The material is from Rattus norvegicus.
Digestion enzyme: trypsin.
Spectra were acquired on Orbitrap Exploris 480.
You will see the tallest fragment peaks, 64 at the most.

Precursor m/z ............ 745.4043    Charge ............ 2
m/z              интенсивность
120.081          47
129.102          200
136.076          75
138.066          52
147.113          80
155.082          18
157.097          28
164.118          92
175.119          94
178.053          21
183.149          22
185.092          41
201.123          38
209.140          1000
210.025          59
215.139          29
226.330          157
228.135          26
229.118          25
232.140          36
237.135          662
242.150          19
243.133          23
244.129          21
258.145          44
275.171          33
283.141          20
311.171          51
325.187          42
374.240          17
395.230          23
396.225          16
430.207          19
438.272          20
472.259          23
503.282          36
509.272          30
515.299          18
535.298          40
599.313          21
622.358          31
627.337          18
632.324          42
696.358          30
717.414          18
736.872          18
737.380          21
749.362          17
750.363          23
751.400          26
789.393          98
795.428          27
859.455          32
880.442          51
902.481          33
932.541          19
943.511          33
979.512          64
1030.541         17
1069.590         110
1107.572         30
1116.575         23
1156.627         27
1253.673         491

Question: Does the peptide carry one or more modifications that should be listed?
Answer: No, none to report.

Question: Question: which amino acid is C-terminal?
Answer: It is lysine (K).

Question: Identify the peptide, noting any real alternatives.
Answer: HVPSPLNLEEVQK (99%)

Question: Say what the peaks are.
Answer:
147.113 → y1
275.171 → y2
374.240 → y3
503.282 → y4
632.324 → y5
859.455 → y7
1069.590 → y9
535.298 → y9^2
1156.627 → y10
1253.673 → y11
627.337 → y11^2
237.135 → b2
1116.575 → b10
129.102 → y1-18
258.145 → y2-17
599.313 → b11-18^2
209.140 → a2
157.097 → internal-PS-28
185.092 → internal-PS
201.123 → internal-EV-28
215.139 → internal-LE-28
228.135 → internal-LN
229.118 → internal-EV
243.133 → internal-LE
325.187 → internal-PLN
395.230 → internal-PSPL
438.272 → internal-PLNL
509.272 → internal-PSPLN
622.358 → internal-PSPLNL
696.358 → internal-PLNLEE

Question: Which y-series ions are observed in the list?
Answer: y1, y2, y3, y4, y5, y7, y9, y10 and y11.

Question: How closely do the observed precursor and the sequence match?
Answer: Calc. m/z 745.4041, error +0.3 ppm.